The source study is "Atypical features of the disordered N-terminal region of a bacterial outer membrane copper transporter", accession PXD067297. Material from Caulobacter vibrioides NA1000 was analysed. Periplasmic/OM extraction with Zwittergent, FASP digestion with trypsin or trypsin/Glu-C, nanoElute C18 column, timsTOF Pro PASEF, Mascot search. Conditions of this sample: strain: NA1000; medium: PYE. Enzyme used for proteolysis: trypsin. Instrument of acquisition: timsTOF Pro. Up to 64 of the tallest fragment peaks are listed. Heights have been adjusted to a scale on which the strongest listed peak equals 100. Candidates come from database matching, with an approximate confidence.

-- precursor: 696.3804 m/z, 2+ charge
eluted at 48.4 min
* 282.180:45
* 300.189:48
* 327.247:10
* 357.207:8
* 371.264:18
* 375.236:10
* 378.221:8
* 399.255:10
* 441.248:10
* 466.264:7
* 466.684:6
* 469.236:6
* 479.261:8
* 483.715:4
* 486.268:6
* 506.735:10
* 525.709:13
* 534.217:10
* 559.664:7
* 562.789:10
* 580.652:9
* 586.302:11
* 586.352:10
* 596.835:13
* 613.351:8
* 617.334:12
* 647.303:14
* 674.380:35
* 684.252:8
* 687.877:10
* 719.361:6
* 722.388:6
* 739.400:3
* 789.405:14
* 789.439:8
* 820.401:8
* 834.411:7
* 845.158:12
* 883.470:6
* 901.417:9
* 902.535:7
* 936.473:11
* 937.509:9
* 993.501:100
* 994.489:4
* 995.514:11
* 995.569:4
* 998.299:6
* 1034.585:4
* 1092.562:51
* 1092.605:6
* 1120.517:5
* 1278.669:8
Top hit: ISVVGFDDISLAR - firm
Modified residues: none; Molecular formula: C62H102N16O20; Calculated mass: 1390.7456 Da; Intensity explained: 49%; Protein match: LacI-family transcriptional regulator SucR (CCNA_01195, A0A0H3C7J3); Protein positions: 282-294; Species: Caulobacter vibrioides; Residues whose order the peaks leave open: S2-V3, D8-R13
Fragment assignments:
  674.380 y6+
  789.405 y7+
  936.473 y8+
  993.501 y9+
  1092.562 y10+
  1278.669 y12+
  300.189 b3+
  399.255 b4+
  282.180 b3-H2O+
  371.264 a4+